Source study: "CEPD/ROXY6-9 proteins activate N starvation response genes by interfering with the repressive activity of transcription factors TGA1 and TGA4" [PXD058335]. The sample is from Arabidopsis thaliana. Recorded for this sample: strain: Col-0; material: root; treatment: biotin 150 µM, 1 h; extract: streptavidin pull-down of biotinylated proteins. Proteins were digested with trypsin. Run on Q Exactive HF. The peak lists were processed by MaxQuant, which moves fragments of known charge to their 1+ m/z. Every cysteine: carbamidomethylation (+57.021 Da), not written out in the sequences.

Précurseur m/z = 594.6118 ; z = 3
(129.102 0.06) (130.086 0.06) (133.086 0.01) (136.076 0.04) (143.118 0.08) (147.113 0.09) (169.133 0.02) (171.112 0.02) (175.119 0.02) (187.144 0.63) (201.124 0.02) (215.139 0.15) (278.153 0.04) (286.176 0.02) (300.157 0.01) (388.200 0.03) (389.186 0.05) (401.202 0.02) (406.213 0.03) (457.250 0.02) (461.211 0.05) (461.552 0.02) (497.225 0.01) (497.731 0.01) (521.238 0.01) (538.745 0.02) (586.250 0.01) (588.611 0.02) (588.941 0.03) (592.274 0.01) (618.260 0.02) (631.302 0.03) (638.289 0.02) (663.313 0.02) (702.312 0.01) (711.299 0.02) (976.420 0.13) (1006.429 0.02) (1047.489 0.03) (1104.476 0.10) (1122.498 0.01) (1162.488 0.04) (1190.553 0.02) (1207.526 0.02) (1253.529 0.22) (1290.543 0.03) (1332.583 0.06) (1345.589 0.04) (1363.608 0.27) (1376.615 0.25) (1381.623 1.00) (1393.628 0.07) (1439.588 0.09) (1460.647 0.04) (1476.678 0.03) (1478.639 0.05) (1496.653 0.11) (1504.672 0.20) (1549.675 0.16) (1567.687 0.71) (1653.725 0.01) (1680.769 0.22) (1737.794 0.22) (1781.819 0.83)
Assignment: not identified
Observed mass: 1780.814 Da